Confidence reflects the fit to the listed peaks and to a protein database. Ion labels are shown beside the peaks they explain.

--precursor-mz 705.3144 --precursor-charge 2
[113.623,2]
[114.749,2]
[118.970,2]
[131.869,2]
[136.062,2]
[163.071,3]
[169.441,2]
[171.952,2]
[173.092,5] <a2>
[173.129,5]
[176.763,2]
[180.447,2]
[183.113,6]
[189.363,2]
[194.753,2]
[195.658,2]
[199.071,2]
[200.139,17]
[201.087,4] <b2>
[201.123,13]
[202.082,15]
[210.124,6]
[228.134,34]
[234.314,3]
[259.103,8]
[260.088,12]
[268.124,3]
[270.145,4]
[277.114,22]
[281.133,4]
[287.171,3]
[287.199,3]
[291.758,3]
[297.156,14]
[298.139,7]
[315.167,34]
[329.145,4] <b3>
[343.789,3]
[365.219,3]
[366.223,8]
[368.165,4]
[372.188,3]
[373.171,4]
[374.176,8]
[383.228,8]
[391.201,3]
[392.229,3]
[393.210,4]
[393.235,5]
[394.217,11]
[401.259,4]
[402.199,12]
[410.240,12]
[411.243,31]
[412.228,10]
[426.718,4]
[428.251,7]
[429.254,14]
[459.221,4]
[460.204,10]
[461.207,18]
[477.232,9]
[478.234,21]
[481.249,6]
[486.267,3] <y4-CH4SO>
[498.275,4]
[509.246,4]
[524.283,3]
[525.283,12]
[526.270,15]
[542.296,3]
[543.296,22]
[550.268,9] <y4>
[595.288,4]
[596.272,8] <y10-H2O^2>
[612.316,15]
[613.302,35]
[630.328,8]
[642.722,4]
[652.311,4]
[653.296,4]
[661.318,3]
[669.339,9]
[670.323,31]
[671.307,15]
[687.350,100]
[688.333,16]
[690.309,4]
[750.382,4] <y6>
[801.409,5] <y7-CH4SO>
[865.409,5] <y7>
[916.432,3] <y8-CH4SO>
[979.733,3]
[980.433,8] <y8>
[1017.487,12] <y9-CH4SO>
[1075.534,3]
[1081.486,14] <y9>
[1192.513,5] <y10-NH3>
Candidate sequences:
#1 AEQTDDTVEVM(+15.99)R | 90%
Mods: oxidation on M11
Formula: C55H92N16O25S
Precursor error: +0.2 ppm
Backbone bonds with an ion: 6 of 11
Neutral mass: 1408.614 Da
Residues the ladder does not order: A1-E2, T7-V8, E9-R12

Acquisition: Sampled organism(s): Streptococcus pneumoniae. The sample: strain: CCUG 17113; material: intact cells (surface-shaved peptides); medium: Columbia agar with 5% horse blood; time: 18 h (stationary phase); extract: trypsin surface shaving; method: Orbitrap Fusion Lumos, DDA. Proteolysis was carried out with trypsin.